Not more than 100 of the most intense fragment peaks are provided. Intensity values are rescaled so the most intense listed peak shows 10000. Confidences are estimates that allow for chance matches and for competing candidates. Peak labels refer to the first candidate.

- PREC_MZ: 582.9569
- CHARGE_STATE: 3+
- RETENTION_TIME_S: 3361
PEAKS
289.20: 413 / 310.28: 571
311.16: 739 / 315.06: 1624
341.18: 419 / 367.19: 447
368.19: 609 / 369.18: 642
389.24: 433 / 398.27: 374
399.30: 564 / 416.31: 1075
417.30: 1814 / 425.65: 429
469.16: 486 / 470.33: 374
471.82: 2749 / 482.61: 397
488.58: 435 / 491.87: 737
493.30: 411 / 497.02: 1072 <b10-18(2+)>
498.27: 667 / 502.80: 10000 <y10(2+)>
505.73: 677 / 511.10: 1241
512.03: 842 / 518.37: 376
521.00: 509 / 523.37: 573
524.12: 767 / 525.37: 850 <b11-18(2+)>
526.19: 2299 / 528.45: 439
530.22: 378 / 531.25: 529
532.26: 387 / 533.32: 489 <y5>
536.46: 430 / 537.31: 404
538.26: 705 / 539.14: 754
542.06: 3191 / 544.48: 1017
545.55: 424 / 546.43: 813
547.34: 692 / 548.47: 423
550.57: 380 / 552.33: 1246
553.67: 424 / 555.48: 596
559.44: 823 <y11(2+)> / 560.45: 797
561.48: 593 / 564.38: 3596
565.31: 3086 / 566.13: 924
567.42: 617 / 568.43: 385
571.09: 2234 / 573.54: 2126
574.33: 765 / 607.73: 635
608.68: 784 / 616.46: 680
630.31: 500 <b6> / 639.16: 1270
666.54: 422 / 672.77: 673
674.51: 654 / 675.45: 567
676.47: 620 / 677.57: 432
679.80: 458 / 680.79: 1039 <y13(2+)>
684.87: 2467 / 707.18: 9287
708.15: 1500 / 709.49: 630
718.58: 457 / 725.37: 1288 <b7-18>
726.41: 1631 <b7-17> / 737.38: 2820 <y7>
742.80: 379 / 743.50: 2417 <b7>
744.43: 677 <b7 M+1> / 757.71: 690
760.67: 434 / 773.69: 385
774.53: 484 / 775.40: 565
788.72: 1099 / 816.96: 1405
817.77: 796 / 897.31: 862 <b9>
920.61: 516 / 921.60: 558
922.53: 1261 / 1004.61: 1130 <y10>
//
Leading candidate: EGSLENIPGIGM[Oxidation]DLASK (fairly confident, 90%)
Molecular formula: C73H123N19O28S
Monoisotopic mass: 1745.8506 Da
Mass error: -1.0 ppm
Intensity explained: 24%
Bonds covered: 6 of 16
Stretches of unproven order: E1-L4, E5-N6, P8-G9, G11-M12, D13-K17

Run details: Sample details: run type: fraction series; organism: Methanosaeta and Candidatus Velamenicoccus archaeovorus (enrichment culture); material: cells; medium: methanogenic medium with limonene as carbon source; extract: 10 000 S pellet (10kS cells); fraction: gel slice 01. Enzyme: trypsin. Data were collected with CID fragmentation on LTQ Orbitrap Velos. Low-resolution MS/MS; allow 0.5 m/z on fragment masses.